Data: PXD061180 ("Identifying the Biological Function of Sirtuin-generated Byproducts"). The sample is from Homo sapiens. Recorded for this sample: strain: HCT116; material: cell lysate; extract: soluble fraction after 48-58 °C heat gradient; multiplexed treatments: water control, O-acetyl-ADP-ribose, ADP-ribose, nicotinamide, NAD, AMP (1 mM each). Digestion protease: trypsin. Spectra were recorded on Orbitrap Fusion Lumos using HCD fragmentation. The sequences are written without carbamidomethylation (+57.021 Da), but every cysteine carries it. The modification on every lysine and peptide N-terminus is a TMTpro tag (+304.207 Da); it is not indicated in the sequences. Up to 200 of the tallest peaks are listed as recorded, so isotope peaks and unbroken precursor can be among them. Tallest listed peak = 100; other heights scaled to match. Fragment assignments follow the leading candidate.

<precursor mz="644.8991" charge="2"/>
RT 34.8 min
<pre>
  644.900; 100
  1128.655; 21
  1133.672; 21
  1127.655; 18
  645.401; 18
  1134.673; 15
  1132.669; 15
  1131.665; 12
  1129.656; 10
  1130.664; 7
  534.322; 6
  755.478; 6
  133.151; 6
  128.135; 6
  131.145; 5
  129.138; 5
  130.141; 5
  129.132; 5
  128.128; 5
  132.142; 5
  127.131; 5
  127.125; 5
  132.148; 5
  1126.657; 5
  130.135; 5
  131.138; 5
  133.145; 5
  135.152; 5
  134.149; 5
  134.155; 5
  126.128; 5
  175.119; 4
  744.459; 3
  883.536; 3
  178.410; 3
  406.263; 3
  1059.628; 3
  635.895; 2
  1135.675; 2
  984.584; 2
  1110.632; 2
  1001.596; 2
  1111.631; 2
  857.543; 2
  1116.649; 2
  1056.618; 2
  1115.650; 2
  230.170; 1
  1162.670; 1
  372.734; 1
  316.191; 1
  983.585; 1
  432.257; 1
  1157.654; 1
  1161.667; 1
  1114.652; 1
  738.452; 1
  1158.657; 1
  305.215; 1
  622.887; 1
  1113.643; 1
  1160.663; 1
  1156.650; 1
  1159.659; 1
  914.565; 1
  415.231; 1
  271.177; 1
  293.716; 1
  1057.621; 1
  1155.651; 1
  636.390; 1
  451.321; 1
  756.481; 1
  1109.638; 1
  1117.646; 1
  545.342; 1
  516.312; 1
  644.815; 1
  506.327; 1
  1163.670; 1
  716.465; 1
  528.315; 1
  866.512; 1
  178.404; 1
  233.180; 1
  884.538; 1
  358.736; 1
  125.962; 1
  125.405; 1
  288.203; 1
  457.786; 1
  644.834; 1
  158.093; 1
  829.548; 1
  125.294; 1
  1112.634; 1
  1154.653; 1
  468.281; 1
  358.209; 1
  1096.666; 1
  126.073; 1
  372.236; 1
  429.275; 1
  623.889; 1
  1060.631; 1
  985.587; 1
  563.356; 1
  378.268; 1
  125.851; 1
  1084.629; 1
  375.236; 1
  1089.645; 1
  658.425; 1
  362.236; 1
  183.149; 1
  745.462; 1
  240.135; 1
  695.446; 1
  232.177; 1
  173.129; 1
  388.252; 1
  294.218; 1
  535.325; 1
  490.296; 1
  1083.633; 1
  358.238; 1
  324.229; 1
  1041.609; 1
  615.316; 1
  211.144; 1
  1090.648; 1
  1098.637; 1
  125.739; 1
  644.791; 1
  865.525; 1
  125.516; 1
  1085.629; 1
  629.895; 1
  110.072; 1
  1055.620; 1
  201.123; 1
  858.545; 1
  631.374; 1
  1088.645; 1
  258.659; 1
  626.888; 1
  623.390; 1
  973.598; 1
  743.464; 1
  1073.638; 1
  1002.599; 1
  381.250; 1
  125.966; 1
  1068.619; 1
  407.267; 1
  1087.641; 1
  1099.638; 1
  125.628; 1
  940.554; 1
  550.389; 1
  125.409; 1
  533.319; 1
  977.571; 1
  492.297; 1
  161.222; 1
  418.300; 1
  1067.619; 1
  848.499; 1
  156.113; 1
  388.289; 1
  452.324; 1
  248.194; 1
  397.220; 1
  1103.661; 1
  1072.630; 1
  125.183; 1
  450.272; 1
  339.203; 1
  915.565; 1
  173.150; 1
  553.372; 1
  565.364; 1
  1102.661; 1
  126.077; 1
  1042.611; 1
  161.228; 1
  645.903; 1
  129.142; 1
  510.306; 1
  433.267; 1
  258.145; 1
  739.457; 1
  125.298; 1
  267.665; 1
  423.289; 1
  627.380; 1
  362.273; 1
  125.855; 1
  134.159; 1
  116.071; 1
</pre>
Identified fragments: 644.900 precursor²⁺; 645.401 precursor²⁺ isotope; 534.322 b2; 755.478 y7; 133.151 reporter ion; 128.135 reporter ion; 131.145 reporter ion; 129.138 reporter ion; 130.141 reporter ion; 129.132 reporter ion; 128.128 reporter ion; 132.142 reporter ion; 127.131 reporter ion; 127.125 reporter ion; 132.148 reporter ion; 130.135 reporter ion; 131.138 reporter ion; 133.145 reporter ion; 135.152 reporter ion; 134.149 reporter ion; 134.155 reporter ion; 126.128 reporter ion; 175.119 y1; 744.459 b4; 883.536 y8; 406.263 b1; 635.895 precursor-H2O²⁺; 1001.596 b7; 857.543 b5; 983.585 b7-H2O; 432.257 y4; 738.452 y7-NH3; 305.215 whole tag; 914.565 b6; 415.231 y4-NH3; 271.177 y2-NH3; 756.481 y7 isotope; 545.342 y5; 516.312 b2-H2O; 506.327 a2; 716.465 a4; 528.315 y5-NH3; 866.512 y8-NH3; 884.538 y8 isotope; 288.203 y2; 158.093 y1-NH3; 829.548 a5; 468.281 PLLGS internal; 358.209 y3-NH3; 1096.666 b8-H2O; 378.268 a1; 375.236 y3; 658.425 y6; 745.462 b4 isotope; 240.135 LGS-H2O internal; 535.325 b2 isotope; 324.229 PLL internal; 865.525 y8-H2O; 858.545 b5 isotope; 631.374 b3; 973.598 a7; 1002.599 b7 isotope; 381.250 PLLG internal; 407.267 b1 isotope; 339.203 QPL internal; 915.565 b6 isotope; 645.903 precursor²⁺ 2nd isotope; 129.142 reporter ion; 433.267 y8-H2O²⁺; 258.145 LGS internal; 739.457 y7-NH3 isotope; 134.159 reporter ion
ID: TQPLLGSIR
Confidence: near certain, 99%
Elemental formula: C51[13C]7H102N14[15N]2O16 | Calculated monoisotopic mass: 1287.7835 Da | Precursor error: +0.1 ppm | Explained intensity: 58% | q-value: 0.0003 | Neutral mass: 1287.784 Da